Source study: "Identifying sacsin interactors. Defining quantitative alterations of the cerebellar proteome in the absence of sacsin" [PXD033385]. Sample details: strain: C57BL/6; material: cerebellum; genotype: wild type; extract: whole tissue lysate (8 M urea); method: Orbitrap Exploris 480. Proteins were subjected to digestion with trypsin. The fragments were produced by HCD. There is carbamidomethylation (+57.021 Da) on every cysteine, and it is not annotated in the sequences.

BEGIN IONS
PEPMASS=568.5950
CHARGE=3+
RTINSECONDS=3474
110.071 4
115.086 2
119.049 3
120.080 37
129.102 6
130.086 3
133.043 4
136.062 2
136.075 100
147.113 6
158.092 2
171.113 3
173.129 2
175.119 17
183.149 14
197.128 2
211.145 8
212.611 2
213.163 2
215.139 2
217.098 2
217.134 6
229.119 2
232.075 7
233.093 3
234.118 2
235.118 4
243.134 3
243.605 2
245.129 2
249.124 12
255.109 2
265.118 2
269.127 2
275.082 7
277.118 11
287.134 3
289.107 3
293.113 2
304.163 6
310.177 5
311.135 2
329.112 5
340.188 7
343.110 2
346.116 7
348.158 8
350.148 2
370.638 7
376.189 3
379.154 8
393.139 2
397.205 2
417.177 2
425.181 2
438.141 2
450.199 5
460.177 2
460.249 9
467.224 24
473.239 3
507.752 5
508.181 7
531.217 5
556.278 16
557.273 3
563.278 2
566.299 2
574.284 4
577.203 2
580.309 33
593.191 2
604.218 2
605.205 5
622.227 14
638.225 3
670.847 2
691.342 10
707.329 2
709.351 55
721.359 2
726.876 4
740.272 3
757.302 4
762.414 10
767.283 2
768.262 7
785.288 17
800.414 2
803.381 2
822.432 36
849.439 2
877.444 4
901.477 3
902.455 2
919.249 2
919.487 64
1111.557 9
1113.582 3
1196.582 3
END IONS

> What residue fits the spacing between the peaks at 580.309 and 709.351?
The spacing comes out at 129.042. That corresponds to glutamate (E), residue mass 129.043.

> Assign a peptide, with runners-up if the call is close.
1) FEACNYPLELYER - 0.99

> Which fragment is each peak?
Imm-F 120.080
Imm-C(cam) 133.043
Imm-Y 136.075
y1-NH3+ 158.092
y1+ 175.119
internal-PL-CO 183.149
internal-PL 211.145
internal-LE-CO 215.139
internal-AC 232.075
y3++ 234.118
internal-LE 243.134
a2+ 249.124
internal-YE-CO 265.118
internal-CN 275.082
b2+ 277.118
y2-NH3+ 287.134
internal-YE 293.113
y2+ 304.163
internal-PLE 340.188
internal-ACN 346.116
b3+ 348.158
internal-CNY 438.141
y3-NH3+ 450.199
y7++ 460.249
y3+ 467.224
b4+ 508.181
y4-NH3+ 563.278
y4+ 580.309
b5-H2O+ 604.218
b5-NH3+ 605.205
b5+ 622.227
y5-H2O+ 691.342
y5+ 709.351
b6-H2O+ 767.283
b6-NH3+ 768.262
b6+ 785.288
y6+ 822.432
y7-H2O+ 901.477
y7-NH3+ 902.455
y7+ 919.487
y9+ 1196.582